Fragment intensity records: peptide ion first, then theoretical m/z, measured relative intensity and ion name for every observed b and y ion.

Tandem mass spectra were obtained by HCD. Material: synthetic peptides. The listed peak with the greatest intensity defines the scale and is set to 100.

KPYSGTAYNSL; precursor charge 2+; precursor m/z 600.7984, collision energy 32
mass: 705.357 | ab: 100 | id: b7
mass: 868.420 | ab: 86 | id: b8
mass: 219.134 | ab: 65 | id: y2
mass: 982.463 | ab: 61 | id: b9
mass: 132.102 | ab: 27 | id: y1
mass: 634.320 | ab: 17 | id: b6
mass: 1069.495 | ab: 17 | id: b10
mass: 535.251 | ab: 12 | id: b10++
mass: 389.218 | ab: 12 | id: b3
mass: 226.155 | ab: 10 | id: b2
mass: 333.177 | ab: 7 | id: y3
mass: 476.250 | ab: 4 | id: b4
mass: 491.735 | ab: 4 | id: b9++
mass: 533.272 | ab: 3 | id: b5
mass: 496.240 | ab: 2 | id: y4
mass: 434.714 | ab: 2 | id: b8++

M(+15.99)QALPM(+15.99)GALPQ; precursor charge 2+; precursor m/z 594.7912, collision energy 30
mass: 244.129 | ab: 100 | id: y2
mass: 147.076 | ab: 12 | id: y1
mass: 347.138 | ab: 9 | id: b3
mass: 945.453 | ab: 9 | id: b9
mass: 832.369 | ab: 8 | id: b8
mass: 460.222 | ab: 7 | id: b4
mass: 357.213 | ab: 5 | id: y3
mass: 276.101 | ab: 4 | id: b2
mass: 761.332 | ab: 3 | id: b7
mass: 729.360 | ab: 2 | id: y7
mass: 557.275 | ab: 1 | id: b5
mass: 704.311 | ab: 1 | id: b6
mass: 842.444 | ab: 1 | id: y8

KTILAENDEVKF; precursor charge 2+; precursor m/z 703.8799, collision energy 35
mass: 294.181 | ab: 100 | id: y2
mass: 951.442 | ab: 29 | id: y8
mass: 1014.510 | ab: 27 | id: b9
mass: 230.150 | ab: 24 | id: b2
mass: 1064.526 | ab: 21 | id: y9
mass: 885.468 | ab: 21 | id: b8
mass: 1113.579 | ab: 20 | id: b10
mass: 343.234 | ab: 20 | id: b3
mass: 456.318 | ab: 19 | id: b4
mass: 1177.610 | ab: 15 | id: y10
mass: 527.355 | ab: 15 | id: b5
mass: 393.250 | ab: 14 | id: y3
mass: 880.405 | ab: 11 | id: y7
mass: 751.362 | ab: 10 | id: y6
mass: 1278.658 | ab: 10 | id: y11
mass: 637.319 | ab: 9 | id: y5
mass: 166.086 | ab: 9 | id: y1
mass: 522.292 | ab: 7 | id: y4
mass: 770.441 | ab: 5 | id: b7
mass: 621.340 | ab: 3 | id: b11++
mass: 443.237 | ab: 2 | id: b8++

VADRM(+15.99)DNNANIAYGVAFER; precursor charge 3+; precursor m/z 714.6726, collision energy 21
mass: 841.420 | ab: 100 | id: y7
mass: 912.457 | ab: 95 | id: y8
mass: 615.780 | ab: 94 | id: b11++
mass: 678.357 | ab: 77 | id: y6
mass: 559.238 | ab: 72 | id: b10++
mass: 651.299 | ab: 70 | id: b12++
mass: 522.267 | ab: 24 | id: y4
mass: 1025.542 | ab: 23 | id: y9
mass: 502.217 | ab: 22 | id: b9++
mass: 1117.469 | ab: 17 | id: b10
mass: 732.830 | ab: 16 | id: b13++
mass: 761.341 | ab: 16 | id: b14++
mass: 1139.584 | ab: 14 | id: y10
mass: 621.336 | ab: 14 | id: y5
mass: 1003.426 | ab: 14 | id: b9
mass: 513.274 | ab: 9 | id: y9++
mass: 451.230 | ab: 8 | id: y3
mass: 421.214 | ab: 8 | id: y7++
mass: 466.698 | ab: 7 | id: b8++

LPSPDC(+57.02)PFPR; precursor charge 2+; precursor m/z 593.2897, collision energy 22
mass: 536.748 | ab: 100 | id: y9++
mass: 488.221 | ab: 35 | id: y8++
mass: 888.403 | ab: 33 | id: y7
mass: 975.435 | ab: 31 | id: y8
mass: 298.176 | ab: 20 | id: b3
mass: 444.705 | ab: 20 | id: y7++
mass: 211.144 | ab: 19 | id: b2
mass: 676.324 | ab: 14 | id: y5
mass: 516.293 | ab: 7 | id: y4
mass: 510.256 | ab: 6 | id: b5
mass: 272.172 | ab: 4 | id: y2
mass: 791.350 | ab: 2 | id: y6
mass: 175.119 | ab: 2 | id: y1
mass: 914.408 | ab: 2 | id: b8
mass: 670.286 | ab: 2 | id: b6
mass: 338.665 | ab: 1 | id: y5++
mass: 395.229 | ab: 1 | id: b4

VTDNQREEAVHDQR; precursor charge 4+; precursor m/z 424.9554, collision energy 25
mass: 533.249 | ab: 100 | id: y13+++
mass: 499.566 | ab: 39 | id: y12+++
mass: 303.178 | ab: 9 | id: y2
mass: 461.224 | ab: 7 | id: y11+++
mass: 278.135 | ab: 6 | id: y4++
mass: 555.263 | ab: 6 | id: y4
mass: 201.123 | ab: 4 | id: b2
mass: 418.204 | ab: 3 | id: y3
mass: 691.332 | ab: 2 | id: y11++
mass: 1043.475 | ab: 2 | id: b9
mass: 363.188 | ab: 2 | id: y6++
mass: 427.709 | ab: 1 | id: y7++
mass: 508.234 | ab: 1 | id: b13+++
mass: 327.670 | ab: 1 | id: y5++
mass: 748.845 | ab: 1 | id: y12++
mass: 522.241 | ab: 1 | id: b9++
mass: 654.332 | ab: 1 | id: y5
mass: 570.281 | ab: 1 | id: y9++
mass: 175.119 | ab: 1 | id: y1

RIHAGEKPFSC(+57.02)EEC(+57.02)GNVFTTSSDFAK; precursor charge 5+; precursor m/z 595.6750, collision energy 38
mass: 856.405 | ab: 100 | id: y8
mass: 771.362 | ab: 84 | id: b13++
mass: 755.357 | ab: 73 | id: y7
mass: 706.841 | ab: 68 | id: b12++
mass: 654.309 | ab: 66 | id: y6
mass: 407.251 | ab: 63 | id: b3
mass: 664.353 | ab: 63 | id: b6
mass: 792.448 | ab: 57 | id: b7
mass: 365.218 | ab: 51 | id: y3
mass: 936.909 | ab: 46 | id: b16++
mass: 147.113 | ab: 44 | id: y1
mass: 514.577 | ab: 43 | id: b13+++
mass: 642.319 | ab: 42 | id: b11++
mass: 567.277 | ab: 37 | id: y5
mass: 218.150 | ab: 37 | id: y2
mass: 471.563 | ab: 35 | id: b12+++
mass: 1003.473 | ab: 34 | id: y9
mass: 879.888 | ab: 32 | id: b15++
mass: 562.304 | ab: 28 | id: b10++
mass: 204.129 | ab: 27 | id: b3++
mass: 270.192 | ab: 24 | id: b2
mass: 478.288 | ab: 20 | id: b4
mass: 518.788 | ab: 20 | id: b9++
mass: 428.549 | ab: 19 | id: b11+++
mass: 396.727 | ab: 18 | id: b7++
mass: 480.245 | ab: 18 | id: y4
mass: 851.377 | ab: 15 | id: b14++
mass: 332.680 | ab: 12 | id: b6++
mass: 535.310 | ab: 10 | id: b5
mass: 1036.569 | ab: 9 | id: b9
mass: 268.159 | ab: 9 | id: b5++
mass: 657.965 | ab: 8 | id: b17+++
mass: 239.648 | ab: 7 | id: b4++
mass: 445.254 | ab: 6 | id: b8++
mass: 183.113 | ab: 6 | id: y3++
mass: 375.205 | ab: 5 | id: b10+++

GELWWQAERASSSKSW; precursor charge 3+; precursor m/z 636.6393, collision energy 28
mass: 711.842 | ab: 100 | id: y12++
mass: 804.881 | ab: 52 | id: y13++
mass: 618.802 | ab: 36 | id: y11++
mass: 187.071 | ab: 25 | id: b2
mass: 554.773 | ab: 17 | id: y10++
mass: 300.155 | ab: 17 | id: b3
mass: 861.423 | ab: 17 | id: y14++
mass: 205.097 | ab: 11 | id: y1
mass: 486.235 | ab: 11 | id: b4
mass: 292.129 | ab: 11 | id: y2
mass: 519.254 | ab: 6 | id: y9++
mass: 594.288 | ab: 4 | id: y5
mass: 454.733 | ab: 3 | id: y8++
mass: 1108.538 | ab: 3 | id: y10
mass: 752.357 | ab: 2 | id: y7
mass: 507.256 | ab: 2 | id: y4
mass: 672.314 | ab: 2 | id: b5
mass: 420.224 | ab: 2 | id: y3
mass: 681.320 | ab: 2 | id: y6
mass: 1236.597 | ab: 2 | id: y11
mass: 614.299 | ab: 2 | id: b10++
mass: 1037.501 | ab: 1 | id: y9
mass: 800.373 | ab: 1 | id: b6
mass: 908.458 | ab: 1 | id: y8
mass: 578.780 | ab: 1 | id: b9++
mass: 1422.676 | ab: 1 | id: y12

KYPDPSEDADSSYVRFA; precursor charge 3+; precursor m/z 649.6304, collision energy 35
mass: 492.293 | ab: 100 | id: y4
mass: 655.356 | ab: 85 | id: y5
mass: 742.388 | ab: 64 | id: y6
mass: 829.420 | ab: 58 | id: y7
mass: 504.245 | ab: 53 | id: b4
mass: 393.224 | ab: 49 | id: y3
mass: 292.166 | ab: 35 | id: b2
mass: 944.447 | ab: 31 | id: y8
mass: 932.400 | ab: 22 | id: b8
mass: 237.123 | ab: 21 | id: y2
mass: 688.330 | ab: 11 | id: b6
mass: 817.373 | ab: 10 | id: b7
mass: 1118.464 | ab: 8 | id: b10
mass: 328.182 | ab: 8 | id: y5++
mass: 1015.484 | ab: 7 | id: y9
mass: 466.703 | ab: 7 | id: b8++
mass: 1130.511 | ab: 5 | id: y10
mass: 409.190 | ab: 5 | id: b7++
mass: 601.298 | ab: 4 | id: b5
mass: 389.218 | ab: 4 | id: b3
mass: 502.222 | ab: 4 | id: b9++
mass: 1003.437 | ab: 4 | id: b9
mass: 301.153 | ab: 3 | id: b5++
mass: 195.113 | ab: 3 | id: b3++
mass: 559.735 | ab: 2 | id: b10++
mass: 371.698 | ab: 2 | id: y6++

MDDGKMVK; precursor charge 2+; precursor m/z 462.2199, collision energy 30
mass: 792.392 | ab: 100 | id: y7
mass: 677.365 | ab: 45 | id: y6
mass: 147.113 | ab: 33 | id: y1
mass: 562.338 | ab: 26 | id: y5
mass: 247.075 | ab: 25 | id: b2
mass: 547.218 | ab: 19 | id: b5
mass: 396.700 | ab: 17 | id: y7++
mass: 339.186 | ab: 15 | id: y6++
mass: 377.222 | ab: 14 | id: y3
mass: 678.259 | ab: 5 | id: b6
mass: 777.327 | ab: 5 | id: b7
mass: 362.102 | ab: 3 | id: b3
mass: 281.673 | ab: 3 | id: y5++
mass: 246.181 | ab: 3 | id: y2